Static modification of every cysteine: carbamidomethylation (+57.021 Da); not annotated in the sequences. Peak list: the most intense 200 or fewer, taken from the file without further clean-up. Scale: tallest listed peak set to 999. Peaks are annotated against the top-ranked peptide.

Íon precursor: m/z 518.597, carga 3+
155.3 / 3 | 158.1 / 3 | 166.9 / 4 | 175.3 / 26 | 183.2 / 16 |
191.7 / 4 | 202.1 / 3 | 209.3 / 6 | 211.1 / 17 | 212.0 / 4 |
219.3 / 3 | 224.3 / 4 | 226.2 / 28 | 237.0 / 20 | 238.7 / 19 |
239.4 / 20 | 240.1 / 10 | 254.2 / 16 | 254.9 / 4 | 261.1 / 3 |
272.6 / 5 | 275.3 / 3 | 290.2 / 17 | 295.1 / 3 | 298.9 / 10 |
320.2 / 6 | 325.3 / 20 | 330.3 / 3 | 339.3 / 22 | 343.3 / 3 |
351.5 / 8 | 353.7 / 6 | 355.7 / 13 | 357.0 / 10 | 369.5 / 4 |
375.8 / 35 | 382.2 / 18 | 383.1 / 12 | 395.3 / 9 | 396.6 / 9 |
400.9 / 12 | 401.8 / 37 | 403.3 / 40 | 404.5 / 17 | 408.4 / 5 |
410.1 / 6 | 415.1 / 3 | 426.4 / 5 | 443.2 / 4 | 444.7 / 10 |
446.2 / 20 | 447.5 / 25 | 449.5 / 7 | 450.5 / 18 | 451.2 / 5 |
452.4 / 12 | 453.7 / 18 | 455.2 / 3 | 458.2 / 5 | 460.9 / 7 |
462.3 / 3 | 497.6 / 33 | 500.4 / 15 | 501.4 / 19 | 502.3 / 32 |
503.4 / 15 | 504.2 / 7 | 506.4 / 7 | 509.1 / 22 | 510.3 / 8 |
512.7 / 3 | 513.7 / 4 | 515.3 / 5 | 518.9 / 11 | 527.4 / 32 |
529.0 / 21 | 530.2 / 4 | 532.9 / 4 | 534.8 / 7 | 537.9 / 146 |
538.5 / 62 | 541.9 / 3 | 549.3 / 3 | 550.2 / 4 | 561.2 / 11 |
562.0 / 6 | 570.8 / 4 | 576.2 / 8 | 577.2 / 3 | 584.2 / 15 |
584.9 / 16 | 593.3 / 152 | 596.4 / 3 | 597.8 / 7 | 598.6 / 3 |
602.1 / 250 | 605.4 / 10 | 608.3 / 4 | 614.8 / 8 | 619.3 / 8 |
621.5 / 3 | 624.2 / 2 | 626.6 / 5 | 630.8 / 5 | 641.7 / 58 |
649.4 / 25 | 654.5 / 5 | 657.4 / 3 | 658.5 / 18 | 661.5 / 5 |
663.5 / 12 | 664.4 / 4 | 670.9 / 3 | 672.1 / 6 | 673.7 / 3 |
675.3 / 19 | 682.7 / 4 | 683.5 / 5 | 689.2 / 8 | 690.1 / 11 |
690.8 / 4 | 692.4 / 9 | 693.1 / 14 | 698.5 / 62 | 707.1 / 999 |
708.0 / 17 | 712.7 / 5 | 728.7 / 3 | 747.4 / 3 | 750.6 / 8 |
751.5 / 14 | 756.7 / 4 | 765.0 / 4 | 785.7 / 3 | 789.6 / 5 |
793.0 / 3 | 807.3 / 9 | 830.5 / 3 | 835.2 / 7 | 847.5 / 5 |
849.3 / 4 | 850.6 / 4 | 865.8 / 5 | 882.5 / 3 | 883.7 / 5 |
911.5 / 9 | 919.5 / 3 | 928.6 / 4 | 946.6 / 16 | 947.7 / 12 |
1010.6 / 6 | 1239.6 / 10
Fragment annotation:
175.3 → y1
375.8 → y6++
401.8 → y10+++
403.3 → y3
502.3 → y4
527.4 → b10-H3PO4++
529.0 → y9-H2O++
537.9 → y9++
602.1 → y10++
641.7 → b12-H3PO4++
649.4 → y5
Potential peptides:
* AS(ph)IQKPVTM(ox)VLDR (98%)
Mods: phosphorylation on S2 and oxidation on M9; Molecular formula: C63H113N18O23PS; Cleavages seen: 7 of 12; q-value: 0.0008; Neutral mass: 1552.769 Da; Order taken from the database: A1-I3, K5-V7, L11-D12

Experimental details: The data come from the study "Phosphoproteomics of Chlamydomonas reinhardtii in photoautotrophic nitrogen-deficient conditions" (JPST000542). Digestion of the proteins employed trypsin. Data acquired on LTQ Orbitrap. Fragment m/z values are accurate only to about 0.5.